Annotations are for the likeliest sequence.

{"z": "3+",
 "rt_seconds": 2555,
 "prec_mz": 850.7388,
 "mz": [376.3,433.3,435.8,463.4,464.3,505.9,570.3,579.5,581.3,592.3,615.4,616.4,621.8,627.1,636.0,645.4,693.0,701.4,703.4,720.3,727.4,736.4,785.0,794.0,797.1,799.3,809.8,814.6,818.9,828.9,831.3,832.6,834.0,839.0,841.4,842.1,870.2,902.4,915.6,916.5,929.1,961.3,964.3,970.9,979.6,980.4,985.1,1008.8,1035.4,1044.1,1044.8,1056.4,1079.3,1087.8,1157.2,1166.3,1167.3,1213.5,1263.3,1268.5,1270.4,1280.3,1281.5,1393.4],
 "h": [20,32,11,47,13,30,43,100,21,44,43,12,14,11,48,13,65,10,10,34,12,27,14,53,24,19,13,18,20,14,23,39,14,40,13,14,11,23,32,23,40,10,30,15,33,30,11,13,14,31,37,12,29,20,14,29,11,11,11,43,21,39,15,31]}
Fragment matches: 376.3 [y1]; 463.4 [y2]; 592.3 [y3]; 720.3 [y4]; 964.3 [y6]; 1079.3 [y7]; 1166.3 [y8]; 1280.3 [y9]; 1393.4 [y10]; 581.3 [b3]; 870.2 [b5]; 435.8 [b5(2+)]; 1157.2 [b8]; 579.5 [b8(2+)]; 1270.4 [b9]; 636.0 [b9(2+)]; 693.0 [b10(2+)]; 736.4 [b11(2+)]; 794.0 [b12(2+)]; 915.6 [b14(2+)]; 979.6 [b15(2+)]; 1044.1 [b16(2+)]; 1087.8 [b17(2+)]; 831.3 [y5-H2O]; 970.9 [b15-H2O(2+)]; 1035.4 [b16-H2O(2+)]; 464.3 [y2 isotope]; 1167.3 [y8 isotope]; 1281.5 [y9 isotope]
Best match: (+229.16)-TLHC(+57.02)EGTEINSDDEQESK(+229.16), secure, 99%
Monoisotopic mass: 2549.1957 Da
Error: -0.5 ppm
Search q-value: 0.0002
Species: Homo sapiens
Precursor neutral mass: 2549.195 Da
Order not fixed by the main ion series: T1-H3, C4-E5, G6-E8, D13-E14

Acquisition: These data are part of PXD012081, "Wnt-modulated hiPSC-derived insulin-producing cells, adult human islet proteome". Organism of origin: Homo sapiens. Conditions of this sample: run type: fraction series; material: hiPSC-derived pancreatic endocrine cells and adult pancreatic islets (mixed in TMT pool); extract: basic pH reversed-phase peptide fraction. Protein digestion was performed with trypsin. For these measurements the instrument was Orbitrap Fusion and fragmentation was done by CID. MS2 resolution: low (0.5 m/z tolerance).